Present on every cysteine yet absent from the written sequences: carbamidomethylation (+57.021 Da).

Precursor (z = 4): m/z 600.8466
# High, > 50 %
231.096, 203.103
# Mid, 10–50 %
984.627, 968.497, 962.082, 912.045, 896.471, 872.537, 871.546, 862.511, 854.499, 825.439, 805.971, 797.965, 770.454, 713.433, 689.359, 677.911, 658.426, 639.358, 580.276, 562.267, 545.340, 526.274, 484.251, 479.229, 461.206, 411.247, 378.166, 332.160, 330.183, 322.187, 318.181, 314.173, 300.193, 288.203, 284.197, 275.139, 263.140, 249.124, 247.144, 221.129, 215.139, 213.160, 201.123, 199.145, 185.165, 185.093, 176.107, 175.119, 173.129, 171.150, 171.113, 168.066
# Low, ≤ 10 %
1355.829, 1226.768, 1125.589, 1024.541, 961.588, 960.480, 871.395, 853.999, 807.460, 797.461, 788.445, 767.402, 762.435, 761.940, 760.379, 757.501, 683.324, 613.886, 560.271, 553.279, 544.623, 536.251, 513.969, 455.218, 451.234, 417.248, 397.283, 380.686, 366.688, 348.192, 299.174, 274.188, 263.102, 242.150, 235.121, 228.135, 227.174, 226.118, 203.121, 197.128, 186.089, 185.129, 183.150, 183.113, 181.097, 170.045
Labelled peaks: 175.119 [y_1] | 203.103 [a_2] | 231.096 [b_2] | 284.197 [int(VLA)] | 288.203 [y_2] | 299.174 [int(LAN)] | 300.193 [int(TVV)] | 330.183 [int(FTV-H2O)] | 348.192 [int(FTV)] | 378.166 [b_3] | 417.248 [y_3] | 461.206 [b_4-H2O] | 513.969 [y_14+++] | 545.340 [y_4] | 560.271 [b_5-H2O] | 613.886 [y_10++] | 658.426 [y_5] | 677.911 [y_12++] | 713.433 [y_13++] | 757.501 [y_6] | 761.940 [y_14-NH3++] | 762.435 [y_14-NH3++ M+1] | 770.454 [y_14++] | 797.461 [y_15-NH3++] | 805.971 [y_15++] | 853.999 [y_16-NH3++] | 854.499 [y_7-NH3] | 862.511 [y_16++] | 871.546 [y_7] | 912.045 [y_17++] | 961.588 [y_18++] | 962.082 [y_18++ M+1] | 984.627 [y_8] | 1226.768 [y_10]
Candidates, best first: {"TEFTVVLANAGANKINVIKEIR": "high, 99%"}
Modified residues: none | Chemical formula: C107H182N30O32 | Monoisotopic mass: 2399.3536 Da | Bonds covered: 18 of 21 | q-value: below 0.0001 | Organism: Myxococcus xanthus | Precursor neutral mass: 2399.357 Da

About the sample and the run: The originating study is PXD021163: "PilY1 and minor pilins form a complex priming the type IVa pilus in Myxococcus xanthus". Sampled organism(s): Myxococcus xanthus DK 1622. Recorded for this sample: strain: DK1622 derivative. enzyme=trypsin. Recorded on Q Exactive.